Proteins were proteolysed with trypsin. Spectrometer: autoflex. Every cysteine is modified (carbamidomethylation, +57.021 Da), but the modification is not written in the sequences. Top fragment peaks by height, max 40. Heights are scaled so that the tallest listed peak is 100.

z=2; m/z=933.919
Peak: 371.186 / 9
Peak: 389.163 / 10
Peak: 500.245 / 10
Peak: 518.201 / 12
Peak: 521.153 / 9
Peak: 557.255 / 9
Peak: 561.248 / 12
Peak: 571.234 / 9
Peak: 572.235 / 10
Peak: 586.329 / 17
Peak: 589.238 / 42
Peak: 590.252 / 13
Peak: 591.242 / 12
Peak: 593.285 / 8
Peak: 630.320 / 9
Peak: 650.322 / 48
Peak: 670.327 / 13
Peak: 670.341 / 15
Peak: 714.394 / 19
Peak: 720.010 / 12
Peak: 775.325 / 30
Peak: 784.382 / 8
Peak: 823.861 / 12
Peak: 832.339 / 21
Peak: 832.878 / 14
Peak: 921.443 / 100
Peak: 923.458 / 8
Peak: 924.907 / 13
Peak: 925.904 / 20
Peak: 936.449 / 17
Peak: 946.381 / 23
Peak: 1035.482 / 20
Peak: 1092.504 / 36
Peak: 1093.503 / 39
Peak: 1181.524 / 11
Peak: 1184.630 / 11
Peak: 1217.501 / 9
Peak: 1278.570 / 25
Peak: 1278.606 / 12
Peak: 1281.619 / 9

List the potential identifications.
AMWEAWGNPSSPYSAGR
Probability correct: 99%
Runners-up: none in contention

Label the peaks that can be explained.
m/z 650.322: y6
m/z 921.443: y9
m/z 1035.482: y10
m/z 1092.504: y11
m/z 1278.570: y12
m/z 832.878: y15++
m/z 389.163: b3
m/z 518.201: b4
m/z 589.238: b5
m/z 775.325: b6
m/z 832.339: b7
m/z 946.381: b8
m/z 1217.501: b11
m/z 823.861: y15-H2O++
m/z 571.234: b5-H2O
m/z 561.248: a5
m/z 924.907: p-H2O++
m/z 1093.503: y11 isotope

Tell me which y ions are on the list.
y6, y9, y10, y11, y12 and y15.

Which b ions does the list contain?
b3, b4, b5, b6, b7, b8 and b11.